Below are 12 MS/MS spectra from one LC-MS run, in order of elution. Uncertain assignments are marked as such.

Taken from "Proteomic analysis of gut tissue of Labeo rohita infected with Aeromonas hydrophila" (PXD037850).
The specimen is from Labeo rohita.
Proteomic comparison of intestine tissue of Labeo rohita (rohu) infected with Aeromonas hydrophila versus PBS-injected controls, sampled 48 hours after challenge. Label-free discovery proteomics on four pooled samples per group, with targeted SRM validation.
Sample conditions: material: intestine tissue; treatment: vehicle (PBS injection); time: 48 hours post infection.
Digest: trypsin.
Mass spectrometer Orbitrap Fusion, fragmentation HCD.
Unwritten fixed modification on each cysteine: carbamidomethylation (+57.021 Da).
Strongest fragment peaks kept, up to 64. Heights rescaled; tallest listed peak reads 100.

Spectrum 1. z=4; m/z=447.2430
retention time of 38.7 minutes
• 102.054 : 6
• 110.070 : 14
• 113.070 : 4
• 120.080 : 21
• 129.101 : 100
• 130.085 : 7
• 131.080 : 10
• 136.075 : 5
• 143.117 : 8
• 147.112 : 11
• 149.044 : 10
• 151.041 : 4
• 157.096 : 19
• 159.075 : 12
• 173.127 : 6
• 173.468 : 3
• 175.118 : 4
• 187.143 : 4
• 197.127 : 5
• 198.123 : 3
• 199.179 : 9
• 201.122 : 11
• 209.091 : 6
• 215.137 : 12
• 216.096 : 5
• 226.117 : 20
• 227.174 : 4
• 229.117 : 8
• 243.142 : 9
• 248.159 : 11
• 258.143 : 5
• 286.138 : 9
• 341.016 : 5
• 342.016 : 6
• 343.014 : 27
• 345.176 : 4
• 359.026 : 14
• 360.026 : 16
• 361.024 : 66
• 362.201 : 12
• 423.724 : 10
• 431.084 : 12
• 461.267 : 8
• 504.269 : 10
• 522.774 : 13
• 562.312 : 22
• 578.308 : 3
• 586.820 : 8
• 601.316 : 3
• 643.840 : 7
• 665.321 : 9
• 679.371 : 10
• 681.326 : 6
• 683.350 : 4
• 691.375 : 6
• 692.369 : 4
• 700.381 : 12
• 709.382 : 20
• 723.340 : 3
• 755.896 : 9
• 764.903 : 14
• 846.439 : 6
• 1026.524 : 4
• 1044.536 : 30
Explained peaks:
129.101	y1-H2O
1044.536	y9
562.312	y5
120.080	F immonium
709.382	y6
110.070	H immonium
764.903	y13 2+
522.774	y9 2+
362.201	y3
159.075	b2
700.381	y12 2+
147.112	y1
248.159	y2
131.080	a2
423.724	y7 2+
755.896	y13-H2O 2+
286.138	internal GVE
461.267	y4
586.820	y10 2+
643.840	y11 2+
130.085	y1-NH3
102.054	E immonium
846.439	y7
691.375	y6-H2O
258.143	b3
683.350	internal PTHFTV
1026.524	y9-H2O
345.176	y3-NH3
578.308	y10-NH3 2+
Sequence: TGVELNKPTHFTVNTK
Probability correct: 0.99
Measured neutral mass: 1784.943 Da

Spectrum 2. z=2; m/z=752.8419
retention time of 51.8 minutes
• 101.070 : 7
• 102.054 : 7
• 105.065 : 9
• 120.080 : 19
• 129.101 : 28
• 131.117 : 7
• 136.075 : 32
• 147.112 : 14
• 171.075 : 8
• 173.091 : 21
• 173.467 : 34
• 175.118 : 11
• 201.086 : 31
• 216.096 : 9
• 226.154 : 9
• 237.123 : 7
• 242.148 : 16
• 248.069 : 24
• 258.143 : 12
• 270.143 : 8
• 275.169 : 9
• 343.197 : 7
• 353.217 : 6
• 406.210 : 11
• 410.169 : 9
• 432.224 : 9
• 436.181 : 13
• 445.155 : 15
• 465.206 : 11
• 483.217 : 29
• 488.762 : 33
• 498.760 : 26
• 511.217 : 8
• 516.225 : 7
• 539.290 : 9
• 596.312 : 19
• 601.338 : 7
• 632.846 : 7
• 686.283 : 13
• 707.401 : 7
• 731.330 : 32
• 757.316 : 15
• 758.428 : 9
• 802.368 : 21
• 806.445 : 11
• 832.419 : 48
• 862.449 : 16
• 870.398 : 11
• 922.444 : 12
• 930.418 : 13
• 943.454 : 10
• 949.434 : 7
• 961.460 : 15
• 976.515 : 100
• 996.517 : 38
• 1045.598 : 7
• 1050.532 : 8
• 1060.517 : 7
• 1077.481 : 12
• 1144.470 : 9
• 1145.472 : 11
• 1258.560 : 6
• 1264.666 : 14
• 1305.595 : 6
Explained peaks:
832.419	y7
201.086	b2
129.101	y1-H2O
173.091	a2
961.460	y8
445.155	b4
147.112	y1
258.143	y2-NH3
406.210	y3
943.454	y8-H2O
275.169	y2
1060.517	y9
102.054	E immonium
101.070	Q immonium
Sequence: AEEDVEPESIMQK
Probability correct: 0.90
Measured neutral mass: 1503.669 Da

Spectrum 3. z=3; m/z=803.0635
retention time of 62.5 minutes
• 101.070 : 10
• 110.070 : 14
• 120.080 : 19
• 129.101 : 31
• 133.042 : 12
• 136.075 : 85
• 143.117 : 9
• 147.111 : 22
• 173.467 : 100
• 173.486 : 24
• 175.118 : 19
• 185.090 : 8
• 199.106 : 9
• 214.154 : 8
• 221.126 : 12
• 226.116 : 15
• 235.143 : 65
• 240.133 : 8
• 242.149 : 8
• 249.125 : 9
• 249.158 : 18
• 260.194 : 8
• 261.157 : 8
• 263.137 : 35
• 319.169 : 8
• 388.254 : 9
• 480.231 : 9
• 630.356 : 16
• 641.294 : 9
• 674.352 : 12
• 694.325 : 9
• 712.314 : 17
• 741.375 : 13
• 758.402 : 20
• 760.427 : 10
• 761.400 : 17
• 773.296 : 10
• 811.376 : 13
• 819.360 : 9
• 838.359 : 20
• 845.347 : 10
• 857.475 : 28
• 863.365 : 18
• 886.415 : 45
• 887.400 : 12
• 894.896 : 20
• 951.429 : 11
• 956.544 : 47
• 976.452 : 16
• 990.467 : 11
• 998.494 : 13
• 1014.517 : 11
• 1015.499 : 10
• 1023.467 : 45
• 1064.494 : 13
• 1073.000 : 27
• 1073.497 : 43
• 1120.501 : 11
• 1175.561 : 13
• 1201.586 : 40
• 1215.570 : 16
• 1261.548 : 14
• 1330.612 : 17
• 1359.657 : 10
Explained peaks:
136.075	Y immonium
956.544	y8
129.101	y1-H2O
857.475	y7
147.111	y1
758.402	y6
120.080	F immonium
863.365	b7
630.356	y5
976.452	b8
110.070	H immonium
741.375	y6-NH3
133.042	C(cam) immonium
101.070	Q immonium
845.347	b7-H2O
388.254	y3
260.194	y2
Sequence: HFEQYGTLTDCVVVQNQQLK
Probability correct: 0.90
Measured neutral mass: 2406.169 Da

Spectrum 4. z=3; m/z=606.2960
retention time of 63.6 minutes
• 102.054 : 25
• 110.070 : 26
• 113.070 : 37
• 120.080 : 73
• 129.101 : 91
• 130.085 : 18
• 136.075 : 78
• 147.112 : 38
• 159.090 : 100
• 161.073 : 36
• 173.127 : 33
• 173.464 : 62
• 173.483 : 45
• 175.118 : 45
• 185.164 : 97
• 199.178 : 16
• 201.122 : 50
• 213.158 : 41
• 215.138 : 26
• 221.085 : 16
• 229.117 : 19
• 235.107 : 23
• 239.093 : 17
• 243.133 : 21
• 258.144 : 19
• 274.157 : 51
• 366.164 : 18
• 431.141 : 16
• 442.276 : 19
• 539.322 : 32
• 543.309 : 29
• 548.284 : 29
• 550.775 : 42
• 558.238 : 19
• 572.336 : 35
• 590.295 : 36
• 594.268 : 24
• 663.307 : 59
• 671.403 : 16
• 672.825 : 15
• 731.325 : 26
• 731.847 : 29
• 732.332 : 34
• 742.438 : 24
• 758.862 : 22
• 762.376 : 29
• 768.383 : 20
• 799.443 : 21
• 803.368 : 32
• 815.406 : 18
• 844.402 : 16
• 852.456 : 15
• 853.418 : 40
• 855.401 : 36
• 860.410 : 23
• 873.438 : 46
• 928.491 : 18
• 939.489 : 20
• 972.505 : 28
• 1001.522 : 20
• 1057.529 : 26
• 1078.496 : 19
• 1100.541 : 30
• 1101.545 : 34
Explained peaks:
129.101	y1-H2O
201.122	y2-NH3
873.438	b8
147.112	y1
590.295	y6
1057.529	y11
102.054	E immonium
258.144	y3-NH3
130.085	y1-NH3
815.406	y9
Sequence: TTAKDQDLEPGAPSMGAK
Probability correct: 0.80
Measured neutral mass: 1815.866 Da

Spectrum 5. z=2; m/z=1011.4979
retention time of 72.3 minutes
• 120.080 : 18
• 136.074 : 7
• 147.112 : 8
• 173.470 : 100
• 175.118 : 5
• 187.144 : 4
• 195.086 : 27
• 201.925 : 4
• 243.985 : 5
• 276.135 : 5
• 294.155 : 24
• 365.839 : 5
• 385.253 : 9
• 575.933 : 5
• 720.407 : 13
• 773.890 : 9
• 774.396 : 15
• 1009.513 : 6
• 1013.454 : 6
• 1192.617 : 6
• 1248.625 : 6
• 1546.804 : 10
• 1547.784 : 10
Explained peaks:
195.086	b2
294.155	b3
120.080	F immonium
720.407	y6
147.112	y1
1013.454	b9
1009.513	y9
Sequence: GHVFEESQVMGTPMFVVK
Probability correct: 0.90
Measured neutral mass: 2020.981 Da

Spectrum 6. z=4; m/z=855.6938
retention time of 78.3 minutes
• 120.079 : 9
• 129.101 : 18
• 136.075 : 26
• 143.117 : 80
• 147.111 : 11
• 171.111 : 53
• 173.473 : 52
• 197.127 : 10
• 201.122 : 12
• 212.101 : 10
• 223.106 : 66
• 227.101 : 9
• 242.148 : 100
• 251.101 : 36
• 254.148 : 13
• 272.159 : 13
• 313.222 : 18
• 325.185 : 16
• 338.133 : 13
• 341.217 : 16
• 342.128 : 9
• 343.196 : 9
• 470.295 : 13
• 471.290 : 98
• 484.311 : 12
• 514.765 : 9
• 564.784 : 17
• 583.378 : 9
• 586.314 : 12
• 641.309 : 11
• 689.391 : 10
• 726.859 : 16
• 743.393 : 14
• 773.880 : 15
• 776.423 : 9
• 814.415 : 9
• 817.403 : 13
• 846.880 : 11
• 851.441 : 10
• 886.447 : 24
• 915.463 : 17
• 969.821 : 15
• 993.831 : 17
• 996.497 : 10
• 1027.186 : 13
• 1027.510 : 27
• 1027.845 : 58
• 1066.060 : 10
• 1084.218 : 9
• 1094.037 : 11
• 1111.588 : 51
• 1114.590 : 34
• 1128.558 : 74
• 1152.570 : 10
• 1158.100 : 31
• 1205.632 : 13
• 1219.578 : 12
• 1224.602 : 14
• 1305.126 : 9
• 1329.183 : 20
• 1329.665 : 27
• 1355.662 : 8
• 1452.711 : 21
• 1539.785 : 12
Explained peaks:
242.148	b3
471.290	y4
143.117	a2
223.106	internal YS-CO
171.111	b2
1111.588	y10
251.101	internal YS
1329.665	b14
136.075	Y immonium
886.447	y24 3+
1452.711	y13
1329.183	y24 2+
313.222	a4
129.101	y1-H2O
915.463	y25 3+
726.859	y13 2+
341.217	b4
325.185	internal PNI
969.821	y26 3+
743.393	b15 2+
1027.186	y28 3+
254.148	internal AVT-H2O
272.159	internal AVT
586.314	y5
201.122	internal VT
147.111	y1
641.309	internal PSLLDD
851.441	precursor-NH3 4+
212.101	internal PN
342.128	internal PED
227.101	internal PE
343.196	internal AVTA
814.415	y7
1355.662	y12
Sequence: GIAVTAYSPLGSPDRPWAKPEDPSLLDDPNIK
Probability correct: 0.90
Measured neutral mass: 3418.746 Da

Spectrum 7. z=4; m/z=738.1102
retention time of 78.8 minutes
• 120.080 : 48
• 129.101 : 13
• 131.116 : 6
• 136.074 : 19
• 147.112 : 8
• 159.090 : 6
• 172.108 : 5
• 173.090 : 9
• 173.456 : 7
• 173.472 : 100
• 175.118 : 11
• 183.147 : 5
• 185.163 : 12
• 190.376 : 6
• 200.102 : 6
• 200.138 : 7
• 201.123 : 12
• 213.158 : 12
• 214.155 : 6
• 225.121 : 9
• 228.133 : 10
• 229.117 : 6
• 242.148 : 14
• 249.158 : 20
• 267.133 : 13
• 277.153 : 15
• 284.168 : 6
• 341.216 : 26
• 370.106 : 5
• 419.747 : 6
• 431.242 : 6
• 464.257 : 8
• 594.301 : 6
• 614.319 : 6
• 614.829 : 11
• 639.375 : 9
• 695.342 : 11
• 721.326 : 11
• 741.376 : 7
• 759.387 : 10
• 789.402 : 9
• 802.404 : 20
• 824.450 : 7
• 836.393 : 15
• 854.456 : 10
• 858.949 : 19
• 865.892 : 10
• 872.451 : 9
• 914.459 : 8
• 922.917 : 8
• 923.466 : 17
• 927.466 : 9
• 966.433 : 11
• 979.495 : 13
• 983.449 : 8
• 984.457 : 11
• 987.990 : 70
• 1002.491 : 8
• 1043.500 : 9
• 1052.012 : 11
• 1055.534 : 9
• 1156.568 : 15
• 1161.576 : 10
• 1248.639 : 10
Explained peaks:
120.080	F immonium
136.074	Y immonium
1156.568	y9
129.101	y1-H2O
854.456	b8-H2O
759.387	b7
1055.534	y8
872.451	b8
927.466	y7
1002.491	b9-NH3
147.112	y1
741.376	b7-H2O
594.301	y4
284.168	y2
431.242	y3
Sequence: EKTDSVVIFSGEGSDELTQGYIYFHK
Probability correct: 0.90
Measured neutral mass: 2948.412 Da

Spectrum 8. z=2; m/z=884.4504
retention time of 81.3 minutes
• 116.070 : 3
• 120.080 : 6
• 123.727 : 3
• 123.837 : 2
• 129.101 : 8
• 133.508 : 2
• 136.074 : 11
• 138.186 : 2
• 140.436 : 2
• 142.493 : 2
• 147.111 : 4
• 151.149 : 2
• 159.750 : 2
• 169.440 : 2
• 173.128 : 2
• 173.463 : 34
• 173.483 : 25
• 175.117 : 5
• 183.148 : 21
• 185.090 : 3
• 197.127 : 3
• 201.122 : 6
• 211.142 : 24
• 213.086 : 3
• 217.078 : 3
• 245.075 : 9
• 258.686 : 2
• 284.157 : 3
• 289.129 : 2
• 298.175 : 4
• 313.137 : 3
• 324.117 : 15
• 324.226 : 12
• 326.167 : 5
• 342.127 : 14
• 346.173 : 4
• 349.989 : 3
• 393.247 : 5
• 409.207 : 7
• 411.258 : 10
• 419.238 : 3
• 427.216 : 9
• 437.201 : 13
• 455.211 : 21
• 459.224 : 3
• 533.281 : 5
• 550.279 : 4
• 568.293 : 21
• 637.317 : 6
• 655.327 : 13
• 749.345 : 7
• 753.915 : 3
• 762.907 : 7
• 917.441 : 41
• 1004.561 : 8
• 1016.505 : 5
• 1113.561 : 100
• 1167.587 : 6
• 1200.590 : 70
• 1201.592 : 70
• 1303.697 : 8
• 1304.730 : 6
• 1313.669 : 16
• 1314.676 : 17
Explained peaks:
1113.561	y10
1200.590	y11
1201.592	y11 isotope
917.441	y8
211.142	internal PL
455.211	b4
183.148	internal PL-CO
568.293	b5
1314.676	y12 isotope
1313.669	y12
324.117	b3-H2O
342.127	b3
437.201	b4-H2O
655.327	b6
324.226	internal PLL
411.258	internal PLLS
245.075	b2
427.216	a4
749.345	y6
201.122	internal LS
120.080	F immonium
637.317	b6-H2O
533.281	y4
326.167	internal DPL
175.117	y1
1016.505	y9
298.175	internal LSP
550.279	b5-H2O
459.224	y8 2+
419.238	y3
213.086	internal DP
217.078	a2
284.157	internal SPV
185.090	internal SP
197.127	internal PV
173.128	internal LS-CO
Sequence: EDPLLSPVPASENPFR
Probability correct: 0.99
Measured neutral mass: 1766.886 Da

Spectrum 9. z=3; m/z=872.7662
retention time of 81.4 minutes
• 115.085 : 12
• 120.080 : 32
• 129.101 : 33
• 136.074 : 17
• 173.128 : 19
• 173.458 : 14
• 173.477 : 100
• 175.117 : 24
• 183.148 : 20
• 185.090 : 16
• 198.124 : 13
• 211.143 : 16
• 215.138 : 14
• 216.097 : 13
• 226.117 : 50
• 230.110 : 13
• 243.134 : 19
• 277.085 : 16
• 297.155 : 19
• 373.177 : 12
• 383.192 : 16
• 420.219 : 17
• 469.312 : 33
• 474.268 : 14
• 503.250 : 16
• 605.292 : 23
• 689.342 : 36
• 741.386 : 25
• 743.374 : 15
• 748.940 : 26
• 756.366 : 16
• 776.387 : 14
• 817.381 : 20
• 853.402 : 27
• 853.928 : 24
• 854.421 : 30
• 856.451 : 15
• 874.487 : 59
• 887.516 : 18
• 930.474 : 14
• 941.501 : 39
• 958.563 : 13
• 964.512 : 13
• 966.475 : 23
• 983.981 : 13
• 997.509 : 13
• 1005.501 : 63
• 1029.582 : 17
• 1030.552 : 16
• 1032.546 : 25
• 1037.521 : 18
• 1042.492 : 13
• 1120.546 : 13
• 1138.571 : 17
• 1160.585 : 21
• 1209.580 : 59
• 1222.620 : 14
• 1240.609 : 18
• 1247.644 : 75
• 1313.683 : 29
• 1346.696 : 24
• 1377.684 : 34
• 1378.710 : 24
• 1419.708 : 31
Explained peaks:
1005.501	y9
941.501	y9-CH4SO
689.342	y12 2+
1377.684	y12
120.080	F immonium
1313.683	y12-CH4SO
853.402	b8
175.117	y1
966.475	b9
1037.521	b10
420.219	y4
1138.571	b11
503.250	y9 2+
776.387	y7-NH3
1120.546	b11-H2O
1042.492	b19 2+
Sequence: GHSGWVTQIATTPQFPDM[Oxidation]ILSASR
Probability correct: 0.90
Measured neutral mass: 2615.277 Da

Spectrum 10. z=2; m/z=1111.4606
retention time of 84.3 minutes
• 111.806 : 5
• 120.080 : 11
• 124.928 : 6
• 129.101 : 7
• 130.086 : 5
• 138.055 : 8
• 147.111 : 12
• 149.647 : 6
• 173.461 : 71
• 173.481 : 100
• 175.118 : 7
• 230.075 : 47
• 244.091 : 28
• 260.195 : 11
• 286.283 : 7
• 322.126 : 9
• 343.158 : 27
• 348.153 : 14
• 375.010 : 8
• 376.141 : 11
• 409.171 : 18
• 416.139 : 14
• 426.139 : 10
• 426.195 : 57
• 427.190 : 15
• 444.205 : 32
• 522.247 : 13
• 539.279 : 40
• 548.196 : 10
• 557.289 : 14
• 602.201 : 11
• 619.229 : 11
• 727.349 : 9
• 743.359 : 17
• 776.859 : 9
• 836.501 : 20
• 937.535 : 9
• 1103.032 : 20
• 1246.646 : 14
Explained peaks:
426.195	b4-H2O
230.075	b2
539.279	b5-H2O
444.205	b4
244.091	y2-H2O
343.158	b3
743.359	b6
557.289	b5
416.139	internal GDNE
619.229	y6
602.201	y6-NH3
376.141	y3
548.196	y5
Sequence: DNLTLWTSENQGDEAGDNEN
Probability correct: 0.90
Measured neutral mass: 2220.907 Da

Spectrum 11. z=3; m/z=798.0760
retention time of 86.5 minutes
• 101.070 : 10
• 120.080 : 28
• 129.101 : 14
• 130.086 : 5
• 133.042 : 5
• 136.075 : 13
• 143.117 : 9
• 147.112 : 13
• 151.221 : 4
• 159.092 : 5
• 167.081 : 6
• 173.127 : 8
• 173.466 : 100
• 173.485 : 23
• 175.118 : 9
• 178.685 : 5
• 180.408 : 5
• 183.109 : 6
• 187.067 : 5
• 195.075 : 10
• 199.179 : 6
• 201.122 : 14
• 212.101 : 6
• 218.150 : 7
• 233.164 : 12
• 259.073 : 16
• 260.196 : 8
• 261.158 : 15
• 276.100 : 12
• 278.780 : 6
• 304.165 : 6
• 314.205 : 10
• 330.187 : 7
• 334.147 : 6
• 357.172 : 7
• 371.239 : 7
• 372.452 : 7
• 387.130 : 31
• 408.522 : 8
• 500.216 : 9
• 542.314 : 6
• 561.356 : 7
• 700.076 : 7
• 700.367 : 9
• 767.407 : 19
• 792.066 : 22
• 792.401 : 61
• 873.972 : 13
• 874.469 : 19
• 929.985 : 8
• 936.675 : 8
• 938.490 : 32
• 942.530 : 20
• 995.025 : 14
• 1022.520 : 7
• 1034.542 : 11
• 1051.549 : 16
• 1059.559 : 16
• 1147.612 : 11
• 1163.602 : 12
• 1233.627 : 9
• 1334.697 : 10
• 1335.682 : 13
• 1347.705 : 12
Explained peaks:
792.401	precursor-NH3 3+
938.490	y16 2+
387.130	b3-NH3
120.080	F immonium
792.066	precursor-H2O 3+
874.469	y15 2+ isotope
767.407	y13 2+
259.073	b2-NH3
995.025	y17 2+
129.101	y1-H2O
873.972	y15 2+
147.112	y1
276.100	b2
1163.602	y9
1347.705	y11
101.070	a1
500.216	b4-NH3
929.985	y16-NH3 2+
260.196	y2
212.101	b2-CH4SO
130.086	y1-NH3
Sequence: QM[Oxidation]QLENVSVALEFLDRENIK
Probability correct: 0.90
Measured neutral mass: 2391.206 Da

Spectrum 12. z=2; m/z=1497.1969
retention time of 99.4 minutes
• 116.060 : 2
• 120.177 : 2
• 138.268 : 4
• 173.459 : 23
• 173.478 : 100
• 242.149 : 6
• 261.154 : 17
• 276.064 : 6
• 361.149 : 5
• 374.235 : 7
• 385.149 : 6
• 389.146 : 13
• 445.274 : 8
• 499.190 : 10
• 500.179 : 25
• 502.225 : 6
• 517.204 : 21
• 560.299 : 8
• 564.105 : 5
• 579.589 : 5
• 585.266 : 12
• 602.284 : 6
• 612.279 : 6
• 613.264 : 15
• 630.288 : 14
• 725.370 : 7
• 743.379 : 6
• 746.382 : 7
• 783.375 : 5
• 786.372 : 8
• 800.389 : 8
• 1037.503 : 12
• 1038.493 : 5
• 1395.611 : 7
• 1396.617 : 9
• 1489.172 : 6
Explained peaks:
500.179	b4-NH3
517.204	b4
261.154	y3
613.264	b5-NH3
630.288	b5
389.146	internal LCD
1037.503	y10
499.190	b4-H2O
1396.617	y14 isotope
800.389	b7
445.274	y5
560.299	y6
746.382	y7
374.235	y4
725.370	b6-H2O
1395.611	y14
276.064	internal CD
612.279	b5-H2O
242.149	b2
385.149	b3-NH3
743.379	b6
783.375	b7-NH3
Sequence: QLCDILGVSPSELGEGGEDGSFWDALGGK
Probability correct: 0.90
Measured neutral mass: 2992.379 Da